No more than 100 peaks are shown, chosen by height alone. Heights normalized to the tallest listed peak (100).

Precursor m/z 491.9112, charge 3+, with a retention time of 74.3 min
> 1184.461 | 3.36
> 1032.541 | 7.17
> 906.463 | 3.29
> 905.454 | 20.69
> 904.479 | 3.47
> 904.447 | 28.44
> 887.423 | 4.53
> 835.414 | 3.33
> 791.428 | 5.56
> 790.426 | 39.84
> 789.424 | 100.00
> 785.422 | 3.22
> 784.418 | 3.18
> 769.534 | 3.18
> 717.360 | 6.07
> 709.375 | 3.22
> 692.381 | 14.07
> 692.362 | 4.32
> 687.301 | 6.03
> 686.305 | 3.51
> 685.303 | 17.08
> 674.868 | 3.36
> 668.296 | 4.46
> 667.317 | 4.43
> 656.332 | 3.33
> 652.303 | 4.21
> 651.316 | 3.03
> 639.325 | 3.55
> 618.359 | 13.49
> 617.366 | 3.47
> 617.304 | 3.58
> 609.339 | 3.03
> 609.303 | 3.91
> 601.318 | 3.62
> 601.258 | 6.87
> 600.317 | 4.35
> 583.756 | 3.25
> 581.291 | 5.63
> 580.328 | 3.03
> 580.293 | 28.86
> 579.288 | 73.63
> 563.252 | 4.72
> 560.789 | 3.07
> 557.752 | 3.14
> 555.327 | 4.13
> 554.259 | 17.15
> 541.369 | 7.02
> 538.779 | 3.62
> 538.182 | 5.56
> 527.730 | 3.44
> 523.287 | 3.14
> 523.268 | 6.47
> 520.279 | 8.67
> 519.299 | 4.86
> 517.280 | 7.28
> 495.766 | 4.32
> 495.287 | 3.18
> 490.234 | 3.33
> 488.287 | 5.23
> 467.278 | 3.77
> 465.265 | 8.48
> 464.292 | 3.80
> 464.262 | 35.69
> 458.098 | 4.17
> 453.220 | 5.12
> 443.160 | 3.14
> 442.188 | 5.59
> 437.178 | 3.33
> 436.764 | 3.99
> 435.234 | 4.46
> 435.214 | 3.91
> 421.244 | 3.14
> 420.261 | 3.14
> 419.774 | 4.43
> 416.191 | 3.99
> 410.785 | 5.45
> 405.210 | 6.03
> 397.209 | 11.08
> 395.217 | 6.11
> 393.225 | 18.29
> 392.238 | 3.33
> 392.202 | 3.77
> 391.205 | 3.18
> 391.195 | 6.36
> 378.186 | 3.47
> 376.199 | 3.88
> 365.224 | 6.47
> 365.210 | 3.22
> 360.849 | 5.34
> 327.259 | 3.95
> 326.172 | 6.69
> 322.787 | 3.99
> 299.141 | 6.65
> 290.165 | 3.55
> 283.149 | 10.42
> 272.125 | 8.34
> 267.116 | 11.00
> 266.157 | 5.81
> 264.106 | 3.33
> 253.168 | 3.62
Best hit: MYFKDPLDAFAR
Confidence: 0.99
Modifications: none
Calculated mass: 1472.7122 Da
Matched intensity: 58%
Source protein: Arf-GAP with dual PH domain-containing protein 1 (ADAP1, O75689)
Protein positions: 283-294
Order not fixed by the main ion series: M1-F3, F10-R12
Fragment matches: 789.424 y7; 579.288 y5; 790.426 y7 13C; 464.262 y4; 580.293 y5 13C; 904.447 y8; 905.454 y8 13C; 393.225 y3; 554.259 internal YFKD; 685.303 b5; 692.381 y6; 397.209 internal PLDA; 267.116 a2; 465.265 y4 13C; 1032.541 y9; 326.172 internal DPL; 395.217 y7++; 581.291 y5 13C2; 442.188 b3; 791.428 y7 13C2; 887.423 y8-NH3; 376.199 y3-NH3; 686.305 b5 13C; 906.463 y8 13C2

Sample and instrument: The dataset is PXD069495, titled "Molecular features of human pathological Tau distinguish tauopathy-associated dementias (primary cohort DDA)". Biological source: Homo sapiens. Experimental condition: material: cerebral cortex; clinical group: Alzheimer disease; extract: sarkosyl-insoluble fraction. Proteins were cut into peptides with trypsin. The mass spectrometer was timsTOF Pro.